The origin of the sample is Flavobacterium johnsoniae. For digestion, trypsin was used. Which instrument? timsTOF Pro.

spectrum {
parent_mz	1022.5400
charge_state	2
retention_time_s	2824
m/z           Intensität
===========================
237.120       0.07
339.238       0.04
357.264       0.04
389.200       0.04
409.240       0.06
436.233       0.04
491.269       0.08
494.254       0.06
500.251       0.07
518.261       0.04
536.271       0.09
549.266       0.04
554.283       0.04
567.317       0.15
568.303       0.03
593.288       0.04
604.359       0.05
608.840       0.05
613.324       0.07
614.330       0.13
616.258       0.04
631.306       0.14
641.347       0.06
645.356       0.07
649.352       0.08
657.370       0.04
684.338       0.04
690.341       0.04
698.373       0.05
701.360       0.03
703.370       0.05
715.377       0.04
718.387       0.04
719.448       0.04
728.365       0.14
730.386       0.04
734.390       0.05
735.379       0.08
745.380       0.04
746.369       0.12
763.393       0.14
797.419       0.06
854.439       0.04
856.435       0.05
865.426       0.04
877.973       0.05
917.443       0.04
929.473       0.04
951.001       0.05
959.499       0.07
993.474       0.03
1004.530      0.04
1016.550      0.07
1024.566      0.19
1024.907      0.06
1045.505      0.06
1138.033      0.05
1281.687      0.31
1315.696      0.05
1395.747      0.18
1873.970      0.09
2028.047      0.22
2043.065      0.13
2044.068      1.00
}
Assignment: GLTYTLNPNINLYGTYVK
Confidence: 90%
Lower-ranked matches: none
Modified residues: none; Calculated mass: 2043.0677 Da; Mass error: -1.1 ppm; Share of listed intensity explained: 46%; Backbone bonds with an ion: 7 of 17; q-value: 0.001; Specificity: one end was not made by the enzyme
Fragment ions: 2044.068 = parent | 1281.687 = y11 | 1395.747 = y12 | 567.317 = y5 | 763.393 = b7 | 746.369 = b7-NH3 | 536.271 = b5 | 1873.970 = y16 | 649.352 = b6 | 641.347 = y11 2+ | 409.240 = y3 | 698.373 = y12 2+ | 877.973 = y15-H2O 2+ | 518.261 = b5-H2O | 745.380 = b7-H2O | 730.386 = y6 | 715.377 = int(PNINLY)